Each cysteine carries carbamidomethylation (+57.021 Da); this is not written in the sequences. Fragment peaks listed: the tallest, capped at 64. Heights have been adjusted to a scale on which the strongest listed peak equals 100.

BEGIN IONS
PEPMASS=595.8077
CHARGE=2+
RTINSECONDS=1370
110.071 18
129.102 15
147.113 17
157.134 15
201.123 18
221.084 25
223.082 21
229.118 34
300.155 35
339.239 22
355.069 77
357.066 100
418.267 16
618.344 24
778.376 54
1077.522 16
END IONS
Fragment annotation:
mz,ion
129.102,y1-H2O+
147.113,y1+
201.123,a2+
229.118,b2+
300.155,b3+
418.267,y4+
618.344,y6+
778.376,y7+
1077.522,y10+
Top hit: LDALCAELSAK [very strong]
Elemental formula: C50H87N13O18S
Calculated monoisotopic mass: 1189.6013 Da
Share of listed intensity explained: 45%
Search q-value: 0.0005

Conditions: Conditions of this sample: material: biological traces on historical clothing; extract: SDS-PAGE single band, trypsin digest. Proteolysis: trypsin. The mass spectrometer used for acquisition was Orbitrap Astral.